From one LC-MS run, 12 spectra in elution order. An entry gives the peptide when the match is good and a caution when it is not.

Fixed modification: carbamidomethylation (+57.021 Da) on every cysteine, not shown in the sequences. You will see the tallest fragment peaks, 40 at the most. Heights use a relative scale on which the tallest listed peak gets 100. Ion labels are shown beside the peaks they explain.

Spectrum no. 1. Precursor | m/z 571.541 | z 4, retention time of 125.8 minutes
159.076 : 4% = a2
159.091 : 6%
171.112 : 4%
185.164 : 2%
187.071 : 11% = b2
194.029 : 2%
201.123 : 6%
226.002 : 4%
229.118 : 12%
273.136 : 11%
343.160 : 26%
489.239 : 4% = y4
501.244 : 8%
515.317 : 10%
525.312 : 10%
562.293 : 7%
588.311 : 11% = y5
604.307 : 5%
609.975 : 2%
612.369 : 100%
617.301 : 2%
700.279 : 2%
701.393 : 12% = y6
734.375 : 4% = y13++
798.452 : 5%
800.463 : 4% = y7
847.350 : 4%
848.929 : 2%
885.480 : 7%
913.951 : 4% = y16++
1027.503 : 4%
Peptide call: GEVAVMDIHDETGKVIVEQGR at M+1 0.90
Backbone bonds with an ion: 7 of 20
Order taken from the database: G1-E2, V3-V5, M6-I8, H9-K14, E18-R21

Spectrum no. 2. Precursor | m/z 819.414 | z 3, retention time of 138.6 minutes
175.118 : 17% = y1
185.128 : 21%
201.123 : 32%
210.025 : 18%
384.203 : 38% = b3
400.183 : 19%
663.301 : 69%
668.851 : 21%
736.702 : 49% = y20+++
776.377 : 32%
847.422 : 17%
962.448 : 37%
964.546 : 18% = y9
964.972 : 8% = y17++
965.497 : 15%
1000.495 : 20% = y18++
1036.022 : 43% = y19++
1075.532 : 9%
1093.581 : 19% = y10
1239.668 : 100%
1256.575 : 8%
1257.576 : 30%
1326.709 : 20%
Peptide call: VFHAAFSTEDQKEGMAAFIAKR at M+2 0.90
Backbone bonds with an ion: 7 of 21
Order taken from the database: V1-F2, F6-K12, G14-K21

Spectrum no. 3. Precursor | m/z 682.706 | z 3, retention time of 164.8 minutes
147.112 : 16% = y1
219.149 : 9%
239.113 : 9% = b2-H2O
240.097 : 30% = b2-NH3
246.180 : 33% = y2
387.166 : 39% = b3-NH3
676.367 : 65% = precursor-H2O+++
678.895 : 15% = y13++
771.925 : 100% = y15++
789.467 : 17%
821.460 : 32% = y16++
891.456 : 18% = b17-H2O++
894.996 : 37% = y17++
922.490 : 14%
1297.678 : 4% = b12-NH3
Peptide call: QQFVGELTGVRVDGLAEVK at M+1 0.90
Backbone bonds with an ion: 6 of 18
Order taken from the database: G5-E6, L7-E17

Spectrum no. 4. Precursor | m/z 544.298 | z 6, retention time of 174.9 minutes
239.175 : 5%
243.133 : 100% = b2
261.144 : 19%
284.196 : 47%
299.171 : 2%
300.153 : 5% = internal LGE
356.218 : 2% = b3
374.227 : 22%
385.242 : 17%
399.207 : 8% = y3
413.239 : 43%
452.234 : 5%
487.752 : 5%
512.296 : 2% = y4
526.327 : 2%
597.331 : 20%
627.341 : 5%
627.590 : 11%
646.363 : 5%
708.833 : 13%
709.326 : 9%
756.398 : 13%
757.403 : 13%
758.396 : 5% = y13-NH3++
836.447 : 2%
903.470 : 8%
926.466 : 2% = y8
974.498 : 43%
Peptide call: EIIAGNGVGPNKDHVLLKLDHLGEEVLHSR at M+1 0.40; else EIIAGN(deam)GVGPNKDHVLLKLDHLGEEVLHSR 0.15; else something else 0.45
The 1 Da shift has two readings: isotope or deamidation.

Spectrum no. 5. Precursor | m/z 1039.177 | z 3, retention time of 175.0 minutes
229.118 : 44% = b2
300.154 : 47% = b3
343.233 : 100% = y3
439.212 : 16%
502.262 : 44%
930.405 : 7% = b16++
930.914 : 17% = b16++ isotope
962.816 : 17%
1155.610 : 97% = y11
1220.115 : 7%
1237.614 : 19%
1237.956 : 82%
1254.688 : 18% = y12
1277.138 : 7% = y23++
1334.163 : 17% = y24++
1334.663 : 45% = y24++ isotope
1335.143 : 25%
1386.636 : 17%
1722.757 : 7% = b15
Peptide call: VEAFNDAQDHFVSYVHVGAAAEHYLPVK at M+2 0.80; else VEAFN(deam)DAQDHFVSYVHVGAAAEHYLPVK at M+1 0.05
The 1 Da shift has two readings: isotope or deamidation.

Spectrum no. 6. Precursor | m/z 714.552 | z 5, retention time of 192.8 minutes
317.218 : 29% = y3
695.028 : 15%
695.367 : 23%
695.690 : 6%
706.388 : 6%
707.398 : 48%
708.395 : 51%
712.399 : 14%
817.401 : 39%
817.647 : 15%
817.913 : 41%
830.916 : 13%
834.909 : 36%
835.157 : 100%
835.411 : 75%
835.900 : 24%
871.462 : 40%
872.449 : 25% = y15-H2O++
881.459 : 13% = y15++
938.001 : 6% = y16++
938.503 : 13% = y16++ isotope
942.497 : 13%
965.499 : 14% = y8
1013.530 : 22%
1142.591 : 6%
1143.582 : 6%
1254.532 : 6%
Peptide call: TQATDQAFYDRADAHIELANQQIEKFEDLGK at M+3 0.60; else something else 0.40

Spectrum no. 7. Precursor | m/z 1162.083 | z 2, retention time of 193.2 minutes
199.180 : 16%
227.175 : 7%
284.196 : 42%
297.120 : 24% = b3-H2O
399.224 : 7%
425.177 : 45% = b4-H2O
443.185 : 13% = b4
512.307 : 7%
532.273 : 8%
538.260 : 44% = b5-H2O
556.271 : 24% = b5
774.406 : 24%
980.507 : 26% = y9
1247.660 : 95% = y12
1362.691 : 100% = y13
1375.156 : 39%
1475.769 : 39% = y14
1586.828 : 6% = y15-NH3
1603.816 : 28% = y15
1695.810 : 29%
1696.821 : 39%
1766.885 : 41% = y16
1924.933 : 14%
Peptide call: EGQQLYQIDPAVYEATLANAK at M+1 0.90
Backbone bonds with an ion: 7 of 20
Order taken from the database: E1-Q4, P10-V12, Y13-K21

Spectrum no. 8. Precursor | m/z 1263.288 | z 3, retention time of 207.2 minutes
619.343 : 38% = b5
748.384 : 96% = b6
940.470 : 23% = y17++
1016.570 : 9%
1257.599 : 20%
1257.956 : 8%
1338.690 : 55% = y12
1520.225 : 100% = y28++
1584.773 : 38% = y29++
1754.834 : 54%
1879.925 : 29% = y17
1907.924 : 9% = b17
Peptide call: YVDKIEPAEGETLADYLPEAMLPLKCDELAAHGK at M+1 0.60; else something else 0.40

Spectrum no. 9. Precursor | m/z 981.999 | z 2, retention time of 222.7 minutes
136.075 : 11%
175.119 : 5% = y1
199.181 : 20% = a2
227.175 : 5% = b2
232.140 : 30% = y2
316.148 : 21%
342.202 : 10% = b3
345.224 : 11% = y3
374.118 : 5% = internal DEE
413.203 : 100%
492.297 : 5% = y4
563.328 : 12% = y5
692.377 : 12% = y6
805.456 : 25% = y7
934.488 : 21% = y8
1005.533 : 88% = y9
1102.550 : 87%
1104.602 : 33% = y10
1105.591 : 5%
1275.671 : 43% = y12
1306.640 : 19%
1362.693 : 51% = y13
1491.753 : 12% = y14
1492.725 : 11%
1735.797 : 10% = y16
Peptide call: LLDEESGNVAELEAFIGR at M+1 0.99
Backbone bonds with an ion: 15 of 17
Order taken from the database: G7-N8

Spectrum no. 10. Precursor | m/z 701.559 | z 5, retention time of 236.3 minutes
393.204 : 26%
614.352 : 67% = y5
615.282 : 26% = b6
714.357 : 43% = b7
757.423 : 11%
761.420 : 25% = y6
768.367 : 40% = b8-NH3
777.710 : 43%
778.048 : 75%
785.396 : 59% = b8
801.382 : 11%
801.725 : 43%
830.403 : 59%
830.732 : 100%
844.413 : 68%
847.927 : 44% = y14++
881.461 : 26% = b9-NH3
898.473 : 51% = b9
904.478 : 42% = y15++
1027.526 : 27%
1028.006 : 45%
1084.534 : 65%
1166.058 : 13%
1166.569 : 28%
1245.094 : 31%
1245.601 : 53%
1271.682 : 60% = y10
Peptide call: LMNAANVAIVSAYNDM(ox)LSAHQPYLHFPEQIK at M+2 0.75; else LM(ox)NAANVAIVSAYNDMLSAHQPYLHFPEQIK at M+2 0.05; else LMNAANVAIVSAYN(deam)DM(ox)LSAHQPYLHFPEQIK at M+1 0.05

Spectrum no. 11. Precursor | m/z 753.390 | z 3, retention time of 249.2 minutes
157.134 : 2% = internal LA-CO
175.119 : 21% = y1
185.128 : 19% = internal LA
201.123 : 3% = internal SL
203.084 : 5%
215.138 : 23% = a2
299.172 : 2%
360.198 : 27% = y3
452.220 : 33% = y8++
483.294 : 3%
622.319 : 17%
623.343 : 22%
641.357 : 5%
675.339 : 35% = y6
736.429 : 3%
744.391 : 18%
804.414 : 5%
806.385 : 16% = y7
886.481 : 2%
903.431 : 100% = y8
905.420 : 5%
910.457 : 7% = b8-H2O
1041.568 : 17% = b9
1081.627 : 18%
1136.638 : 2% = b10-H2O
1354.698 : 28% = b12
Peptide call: ELADTLRELLAEPMSLDGQR at M+1 0.90
Backbone bonds with an ion: 6 of 19
Order taken from the database: E1-L9, L10-E12, S15-D17, G18-Q19

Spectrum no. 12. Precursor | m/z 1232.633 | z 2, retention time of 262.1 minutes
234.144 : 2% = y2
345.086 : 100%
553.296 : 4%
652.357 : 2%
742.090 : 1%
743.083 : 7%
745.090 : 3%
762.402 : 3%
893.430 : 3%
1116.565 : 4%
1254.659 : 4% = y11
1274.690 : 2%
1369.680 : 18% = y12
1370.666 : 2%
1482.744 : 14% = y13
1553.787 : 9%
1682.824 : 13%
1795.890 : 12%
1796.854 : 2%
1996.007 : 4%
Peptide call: AGVPELDVSLIDVYLDSVCIASK at M+1 0.60; else something else 0.40

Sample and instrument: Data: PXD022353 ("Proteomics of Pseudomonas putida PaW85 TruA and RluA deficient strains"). Species of origin: Pseudomonas putida KT2440. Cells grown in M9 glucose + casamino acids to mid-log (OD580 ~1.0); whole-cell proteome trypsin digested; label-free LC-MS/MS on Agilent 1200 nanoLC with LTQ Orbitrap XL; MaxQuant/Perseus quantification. The digesting enzyme was trypsin. The data come from LTQ Orbitrap XL.